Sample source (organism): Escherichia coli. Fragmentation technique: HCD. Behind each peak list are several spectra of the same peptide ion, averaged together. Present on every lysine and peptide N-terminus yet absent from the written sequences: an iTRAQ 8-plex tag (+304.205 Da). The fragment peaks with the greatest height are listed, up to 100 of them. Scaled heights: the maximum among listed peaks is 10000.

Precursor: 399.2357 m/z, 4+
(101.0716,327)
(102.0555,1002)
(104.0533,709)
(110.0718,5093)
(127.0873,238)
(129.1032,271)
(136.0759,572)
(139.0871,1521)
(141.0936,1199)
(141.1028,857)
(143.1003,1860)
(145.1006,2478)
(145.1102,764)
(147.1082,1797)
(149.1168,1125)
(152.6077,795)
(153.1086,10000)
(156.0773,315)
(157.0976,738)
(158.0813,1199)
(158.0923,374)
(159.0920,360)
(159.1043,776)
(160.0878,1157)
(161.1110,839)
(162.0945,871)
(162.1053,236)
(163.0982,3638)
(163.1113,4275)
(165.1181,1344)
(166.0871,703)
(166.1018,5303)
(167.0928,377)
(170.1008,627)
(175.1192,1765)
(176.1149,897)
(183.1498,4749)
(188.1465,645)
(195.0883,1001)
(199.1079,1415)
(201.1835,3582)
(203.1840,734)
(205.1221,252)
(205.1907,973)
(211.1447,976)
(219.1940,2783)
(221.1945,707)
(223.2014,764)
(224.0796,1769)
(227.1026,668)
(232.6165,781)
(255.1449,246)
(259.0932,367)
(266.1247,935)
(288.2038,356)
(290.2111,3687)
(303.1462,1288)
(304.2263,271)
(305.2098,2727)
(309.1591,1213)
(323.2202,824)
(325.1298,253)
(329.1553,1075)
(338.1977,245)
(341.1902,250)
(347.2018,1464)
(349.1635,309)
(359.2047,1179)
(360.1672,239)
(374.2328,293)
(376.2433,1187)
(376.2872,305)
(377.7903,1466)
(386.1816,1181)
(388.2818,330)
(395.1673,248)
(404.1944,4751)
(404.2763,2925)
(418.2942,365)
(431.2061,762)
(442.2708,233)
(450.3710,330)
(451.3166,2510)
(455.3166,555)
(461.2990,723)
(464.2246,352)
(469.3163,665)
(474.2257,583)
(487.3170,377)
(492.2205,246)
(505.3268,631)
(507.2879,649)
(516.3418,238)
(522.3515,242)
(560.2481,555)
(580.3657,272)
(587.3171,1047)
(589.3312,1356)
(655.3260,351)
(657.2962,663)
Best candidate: VTKPEAGHF (0.90)
PTMs: only the fixed ones; Elemental formula: C59[13C]14H116N18[15N]2O19; Calculated mass: 1592.9136 Da; Backbone bonds with an ion: 8 of 8; Stretches of unproven order: none
Peak labels:
ion	m/z
imm(E)	102.06
imm(H)	110.07
y1	166.09
y2	303.15
tag ion	305.21
y6 2+	329.16
y3	360.17
a1	376.29
b1	404.28
y4	431.21
b3 2+	469.32
b2-H2O	487.32
b2	505.33
y5	560.25
y8-NH3 2+	587.32
y6	657.30